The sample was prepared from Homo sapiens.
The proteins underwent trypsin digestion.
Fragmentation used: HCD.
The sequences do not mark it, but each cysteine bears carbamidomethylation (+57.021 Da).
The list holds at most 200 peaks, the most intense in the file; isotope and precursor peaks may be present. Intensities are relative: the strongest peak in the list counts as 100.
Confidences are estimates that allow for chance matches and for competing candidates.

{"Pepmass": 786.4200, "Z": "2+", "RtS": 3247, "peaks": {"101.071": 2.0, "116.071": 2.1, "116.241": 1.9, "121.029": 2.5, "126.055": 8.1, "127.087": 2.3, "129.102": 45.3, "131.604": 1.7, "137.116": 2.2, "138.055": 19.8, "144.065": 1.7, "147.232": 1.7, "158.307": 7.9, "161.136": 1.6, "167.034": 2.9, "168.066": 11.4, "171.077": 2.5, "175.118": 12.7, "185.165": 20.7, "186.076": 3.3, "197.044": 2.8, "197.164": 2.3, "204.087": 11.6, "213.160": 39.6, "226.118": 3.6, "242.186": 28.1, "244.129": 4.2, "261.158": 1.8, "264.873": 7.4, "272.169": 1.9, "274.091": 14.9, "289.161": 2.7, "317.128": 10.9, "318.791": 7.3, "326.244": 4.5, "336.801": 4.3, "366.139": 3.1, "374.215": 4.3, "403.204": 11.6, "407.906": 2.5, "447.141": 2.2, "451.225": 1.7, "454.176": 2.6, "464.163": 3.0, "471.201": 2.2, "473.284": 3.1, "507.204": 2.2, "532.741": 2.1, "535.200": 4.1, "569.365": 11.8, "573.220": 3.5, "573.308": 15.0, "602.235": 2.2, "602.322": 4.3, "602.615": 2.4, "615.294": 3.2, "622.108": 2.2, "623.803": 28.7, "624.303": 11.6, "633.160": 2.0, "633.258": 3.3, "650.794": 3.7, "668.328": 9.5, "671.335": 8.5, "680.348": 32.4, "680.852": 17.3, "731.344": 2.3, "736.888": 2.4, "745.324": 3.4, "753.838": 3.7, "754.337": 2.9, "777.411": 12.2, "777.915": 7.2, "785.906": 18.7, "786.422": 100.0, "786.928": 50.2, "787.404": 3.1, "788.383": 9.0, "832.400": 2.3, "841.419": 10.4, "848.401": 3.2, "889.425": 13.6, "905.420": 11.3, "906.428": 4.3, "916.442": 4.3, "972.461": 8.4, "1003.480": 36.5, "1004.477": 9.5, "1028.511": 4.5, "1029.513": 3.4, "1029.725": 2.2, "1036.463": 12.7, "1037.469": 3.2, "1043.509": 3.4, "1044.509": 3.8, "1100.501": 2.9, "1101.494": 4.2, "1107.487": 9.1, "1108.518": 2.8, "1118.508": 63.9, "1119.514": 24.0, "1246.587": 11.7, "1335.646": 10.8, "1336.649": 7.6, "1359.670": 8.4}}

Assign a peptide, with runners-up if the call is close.
VILKN[+0.9840]SQGEEVAQR (99%)

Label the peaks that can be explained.
101.071 = imm. Q, 175.118 = y1+, 185.165 = a2+, 213.160 = b2+, 242.186 = internal-LK, 244.129 = internal-KN[+0.9840], 326.244 = b3+, 374.215 = y3+, 473.284 = y4+, 569.365 = b5+, 602.322 = y5+, 615.294 = y11-NH3++, 623.803 = y11++, 624.303 = y11++ 13C, 671.335 = y12-H2O++, 680.348 = y12++, 680.852 = y12++ 13C, 736.888 = y13++, 777.411 = precursor-H2O++, 777.915 = precursor-H2O++ 13C, 786.422 = precursor++, 786.928 = precursor++ 13C, 788.383 = y7+, 916.442 = y8+, 1003.480 = y9+, 1004.477 = y9+ 13C, 1100.501 = y10-H2O+, 1101.494 = y10-NH3+, 1118.508 = y10+, 1119.514 = y10+ 13C, 1246.587 = y11+, 1359.670 = y12+

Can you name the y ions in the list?
y1, y3, y4, y5, y7, y8, y9, y10, y11, y12 and y13.